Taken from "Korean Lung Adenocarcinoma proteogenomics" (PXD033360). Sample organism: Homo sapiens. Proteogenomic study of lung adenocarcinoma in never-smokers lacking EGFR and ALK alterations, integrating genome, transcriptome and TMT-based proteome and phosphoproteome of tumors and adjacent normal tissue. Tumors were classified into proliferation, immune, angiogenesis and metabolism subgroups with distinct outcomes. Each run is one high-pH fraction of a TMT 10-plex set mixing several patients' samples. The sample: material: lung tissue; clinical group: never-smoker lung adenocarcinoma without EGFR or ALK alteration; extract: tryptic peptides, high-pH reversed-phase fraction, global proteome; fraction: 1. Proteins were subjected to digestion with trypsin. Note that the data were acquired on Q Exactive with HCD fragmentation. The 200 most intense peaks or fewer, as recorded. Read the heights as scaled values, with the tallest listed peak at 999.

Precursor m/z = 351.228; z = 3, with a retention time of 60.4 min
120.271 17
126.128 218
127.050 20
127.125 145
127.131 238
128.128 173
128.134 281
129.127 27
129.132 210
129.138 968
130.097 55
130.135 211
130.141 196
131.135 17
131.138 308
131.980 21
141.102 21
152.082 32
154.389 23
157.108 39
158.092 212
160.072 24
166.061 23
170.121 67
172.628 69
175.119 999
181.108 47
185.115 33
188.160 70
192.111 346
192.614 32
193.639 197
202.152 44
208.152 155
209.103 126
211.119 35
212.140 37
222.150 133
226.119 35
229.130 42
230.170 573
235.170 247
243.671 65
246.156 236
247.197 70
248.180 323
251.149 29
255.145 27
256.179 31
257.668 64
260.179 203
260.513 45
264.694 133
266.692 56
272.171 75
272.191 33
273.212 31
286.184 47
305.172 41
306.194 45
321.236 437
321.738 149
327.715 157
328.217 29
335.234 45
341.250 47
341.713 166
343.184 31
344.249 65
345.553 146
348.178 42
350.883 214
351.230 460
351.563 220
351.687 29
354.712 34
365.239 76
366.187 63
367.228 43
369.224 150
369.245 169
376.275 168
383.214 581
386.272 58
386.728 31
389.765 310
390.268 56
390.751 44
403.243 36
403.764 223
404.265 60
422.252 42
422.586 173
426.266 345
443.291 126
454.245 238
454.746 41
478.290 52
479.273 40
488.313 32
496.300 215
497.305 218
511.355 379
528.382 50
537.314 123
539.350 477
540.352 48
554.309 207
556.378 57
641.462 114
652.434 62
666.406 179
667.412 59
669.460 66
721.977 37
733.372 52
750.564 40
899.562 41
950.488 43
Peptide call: [+229.1629]-RGIIHAR
Estimated probability: 99%
Mods: a TMT 6/10/11-plex tag on the N-terminus
Order taken from the database: none
Peak annotations:
m/z 126.128: reporter
m/z 127.125: reporter
m/z 127.131: reporter
m/z 128.128: reporter
m/z 128.134: reporter
m/z 129.127: reporter
m/z 129.132: reporter
m/z 129.138: reporter
m/z 130.135: reporter
m/z 130.141: reporter
m/z 131.135: reporter
m/z 131.138: reporter
m/z 157.108: y1-H2O
m/z 158.092: y1-NH3
m/z 175.119: y1
m/z 181.108: int. HA-CO
m/z 192.111: y3++
m/z 192.614: y3++ iso1
m/z 193.639: b1++
m/z 209.103: int. HA
m/z 222.150: b2++
m/z 229.130: y2-NH3
m/z 230.170: intact tag
m/z 246.156: y2
m/z 251.149: int. IH
m/z 335.234: b4++
m/z 345.553: p-NH3+++
m/z 351.230: p+++
m/z 351.563: p+++ iso1
m/z 366.187: y3-NH3
m/z 383.214: y3
m/z 386.272: b1
m/z 403.764: b5++
m/z 404.265: b5++ iso1
m/z 426.266: b2-NH3
m/z 443.291: b2
m/z 478.290: y4-H2O
m/z 479.273: y4-NH3
m/z 496.300: y4
m/z 528.382: a3
m/z 539.350: b3-NH3
m/z 540.352: b3-NH3 iso1
m/z 556.378: b3
m/z 641.462: a4
m/z 652.434: b4-NH3
m/z 666.406: y6
m/z 667.412: y6 iso1
m/z 669.460: b4